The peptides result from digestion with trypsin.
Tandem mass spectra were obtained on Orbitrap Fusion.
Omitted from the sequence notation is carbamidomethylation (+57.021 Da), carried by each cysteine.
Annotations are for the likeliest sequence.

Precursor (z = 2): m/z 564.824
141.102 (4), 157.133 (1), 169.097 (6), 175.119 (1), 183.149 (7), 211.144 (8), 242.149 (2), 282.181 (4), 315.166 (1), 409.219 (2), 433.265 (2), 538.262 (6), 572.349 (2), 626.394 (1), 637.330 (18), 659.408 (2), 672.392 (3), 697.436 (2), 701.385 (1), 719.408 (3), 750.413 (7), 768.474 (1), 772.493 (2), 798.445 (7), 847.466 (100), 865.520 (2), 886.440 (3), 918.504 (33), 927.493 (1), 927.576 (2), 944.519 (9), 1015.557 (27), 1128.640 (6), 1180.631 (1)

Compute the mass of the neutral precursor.
Computed: 1127.633 Da. Method: (m/z − 1.00728) × 2.

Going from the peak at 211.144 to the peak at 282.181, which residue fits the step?
With a residue mass of 71.037, alanine (A) matches the gap of 71.037.

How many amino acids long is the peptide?
Peptide length = 10 residues.

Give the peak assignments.
847.466 -> y7 | 918.504 -> y8 | 1015.557 -> y9 | 637.330 -> y5 | 211.144 -> b2 | 750.413 -> y6 | 183.149 -> a2 | 169.097 -> int(PA) | 1128.640 -> precursor | 538.262 -> y4 | 141.102 -> int(PA-CO) | 282.181 -> b3 | 409.219 -> y3 | 175.119 -> y1

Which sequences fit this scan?
IPAPIVEAYR, confident, 99%

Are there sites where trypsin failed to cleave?
The peptide contains none.